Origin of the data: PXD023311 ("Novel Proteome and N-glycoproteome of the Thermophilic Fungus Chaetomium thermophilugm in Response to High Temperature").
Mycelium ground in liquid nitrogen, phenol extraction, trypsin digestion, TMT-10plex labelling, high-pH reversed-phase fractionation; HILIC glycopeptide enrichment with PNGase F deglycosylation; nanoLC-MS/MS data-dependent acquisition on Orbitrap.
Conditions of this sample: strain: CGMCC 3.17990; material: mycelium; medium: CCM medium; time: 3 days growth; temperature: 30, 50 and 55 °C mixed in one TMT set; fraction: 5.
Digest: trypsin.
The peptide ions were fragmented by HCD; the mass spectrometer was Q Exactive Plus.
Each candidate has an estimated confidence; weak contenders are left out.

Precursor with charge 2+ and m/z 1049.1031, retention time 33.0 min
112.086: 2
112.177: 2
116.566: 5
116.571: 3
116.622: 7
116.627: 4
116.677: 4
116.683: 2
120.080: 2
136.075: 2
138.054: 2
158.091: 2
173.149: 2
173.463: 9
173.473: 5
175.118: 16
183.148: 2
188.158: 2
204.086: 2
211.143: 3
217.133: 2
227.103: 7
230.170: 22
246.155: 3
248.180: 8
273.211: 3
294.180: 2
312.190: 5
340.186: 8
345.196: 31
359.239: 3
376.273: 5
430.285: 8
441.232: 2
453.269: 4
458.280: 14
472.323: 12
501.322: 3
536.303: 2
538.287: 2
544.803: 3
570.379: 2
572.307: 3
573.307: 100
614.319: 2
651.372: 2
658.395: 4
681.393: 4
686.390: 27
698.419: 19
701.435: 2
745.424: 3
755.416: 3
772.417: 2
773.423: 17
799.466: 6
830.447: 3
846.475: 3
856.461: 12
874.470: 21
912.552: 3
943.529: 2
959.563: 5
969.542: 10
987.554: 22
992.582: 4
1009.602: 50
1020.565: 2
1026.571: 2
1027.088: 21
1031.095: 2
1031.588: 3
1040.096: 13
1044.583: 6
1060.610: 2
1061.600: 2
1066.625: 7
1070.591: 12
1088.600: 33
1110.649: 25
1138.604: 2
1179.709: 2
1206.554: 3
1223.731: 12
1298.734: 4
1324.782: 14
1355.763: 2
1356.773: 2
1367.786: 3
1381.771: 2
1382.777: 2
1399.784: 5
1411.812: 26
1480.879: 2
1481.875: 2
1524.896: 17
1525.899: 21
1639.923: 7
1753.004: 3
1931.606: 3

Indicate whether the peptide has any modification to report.
Yes, the peptide has a TMT 6/10/11-plex tag on the N-terminus.

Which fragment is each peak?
{"175.118": "y1", "246.155": "y2", "359.239": "y3", "472.323": "y4", "698.419": "y6", "799.466": "y7", "912.552": "y8", "1009.602": "y9", "1110.649": "y10", "1223.731": "y11", "1324.782": "y12", "1411.812": "y13", "1524.896": "y14", "1639.923": "y15", "1753.004": "y16", "345.196": "b1", "458.280": "b2", "573.307": "b3", "686.390": "b4", "773.423": "b5", "874.470": "b6", "987.554": "b7", "1088.600": "b8", "1298.734": "b10", "1399.784": "b11", "158.091": "y1-17", "681.393": "y6-17", "992.582": "y9-17", "755.416": "b5-18", "856.461": "b6-18", "969.542": "b7-18", "1070.591": "b8-18", "1381.771": "b11-18", "430.285": "a2", "658.395": "a4", "745.424": "a5", "846.475": "a6", "959.563": "a7", "1060.610": "a8", "1040.096": "precursor-18^2", "183.148": "internal PL-28", "211.143": "internal PL", "227.103": "internal PE", "294.180": "internal LTP-18", "312.190": "internal LTP", "340.186": "internal PEI", "441.232": "internal LTPE", "453.269": "internal PEII", "538.287": "internal PLTPE", "651.372": "internal PLTPEI", "112.086": "imm(R-17)", "230.170": "intact tag", "1382.777": "b11-18+i", "1525.899": "y14+i"}

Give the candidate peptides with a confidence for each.
* (+229.16)-DLDISTLTPLTPEIIAR [99%]

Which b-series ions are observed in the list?
b1, b2, b3, b4, b5, b6, b7, b8, b10 and b11.

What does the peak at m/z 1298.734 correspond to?
At m/z 1298.734: b10, corresponding to the first 10 residues (DLDISTLTPL), charge 1+.

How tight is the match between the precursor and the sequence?
Calculation gives m/z 1049.1039, hence an error of -0.7 ppm.

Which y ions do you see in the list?
y1, y2, y3, y4, y6, y7, y8, y9, y10, y11, y12, y13, y14, y15 and y16.